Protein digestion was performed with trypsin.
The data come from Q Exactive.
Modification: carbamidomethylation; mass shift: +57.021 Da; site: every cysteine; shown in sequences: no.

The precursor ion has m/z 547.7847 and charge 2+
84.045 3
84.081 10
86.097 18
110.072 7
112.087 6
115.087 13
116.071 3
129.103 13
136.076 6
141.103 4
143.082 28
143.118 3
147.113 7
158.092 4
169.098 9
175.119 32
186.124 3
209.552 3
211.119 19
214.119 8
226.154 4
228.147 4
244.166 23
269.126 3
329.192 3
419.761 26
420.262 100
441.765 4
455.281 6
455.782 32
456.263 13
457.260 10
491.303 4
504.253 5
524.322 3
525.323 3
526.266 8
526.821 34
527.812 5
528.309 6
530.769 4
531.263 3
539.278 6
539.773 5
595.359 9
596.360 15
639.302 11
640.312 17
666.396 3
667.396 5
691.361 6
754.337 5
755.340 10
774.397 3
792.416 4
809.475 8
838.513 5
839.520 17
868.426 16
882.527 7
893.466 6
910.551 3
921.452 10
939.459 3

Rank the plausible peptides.
ARIDAYTER
Estimated probability: 99%

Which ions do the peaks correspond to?
84.045 immonium E-H2O
86.097 immonium L/I
112.087 immonium R-NH3
136.076 immonium Y
158.092 y1-NH3
175.119 y1
211.119 b2-NH3
228.147 b2
456.263 b4
539.278 precursor-NH3++
639.302 y5
754.337 y6

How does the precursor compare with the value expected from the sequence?
Calculation gives m/z 547.7831, hence an error of +2.9 ppm.